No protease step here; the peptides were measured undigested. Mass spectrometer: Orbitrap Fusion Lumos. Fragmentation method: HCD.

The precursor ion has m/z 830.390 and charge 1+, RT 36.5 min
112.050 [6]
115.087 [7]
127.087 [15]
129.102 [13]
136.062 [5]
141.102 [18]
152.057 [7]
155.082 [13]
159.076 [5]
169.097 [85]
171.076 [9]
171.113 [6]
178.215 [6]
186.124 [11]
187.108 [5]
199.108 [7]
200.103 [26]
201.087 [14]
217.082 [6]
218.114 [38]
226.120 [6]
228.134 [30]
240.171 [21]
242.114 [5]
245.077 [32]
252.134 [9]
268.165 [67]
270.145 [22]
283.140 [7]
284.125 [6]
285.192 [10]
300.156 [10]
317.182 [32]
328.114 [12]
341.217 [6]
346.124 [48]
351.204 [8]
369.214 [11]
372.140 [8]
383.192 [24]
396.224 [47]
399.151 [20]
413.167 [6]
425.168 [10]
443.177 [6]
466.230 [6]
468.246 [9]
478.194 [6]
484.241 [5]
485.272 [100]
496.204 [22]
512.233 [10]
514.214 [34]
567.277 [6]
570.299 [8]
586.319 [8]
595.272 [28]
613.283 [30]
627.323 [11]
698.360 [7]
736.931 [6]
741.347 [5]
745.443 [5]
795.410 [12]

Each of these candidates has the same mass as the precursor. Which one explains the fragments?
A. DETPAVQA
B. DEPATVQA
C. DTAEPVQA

Answer: A

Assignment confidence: 99%
Explained peaks:
218.114,y2+
317.182,y3+
485.272,y5+
586.319,y6+
245.077,b2+
346.124,b3+
443.177,b4+
514.214,b5+
613.283,b6+
741.347,b7+
200.103,y2-H2O+
468.246,y5-NH3+
425.168,b4-H2O+
496.204,b5-H2O+
595.272,b6-H2O+
217.082,a2+
252.134,internal-TPA-H2O
268.165,internal-PAV
270.145,internal-TPA
369.214,internal-TPAV
396.224,internal-PAVQ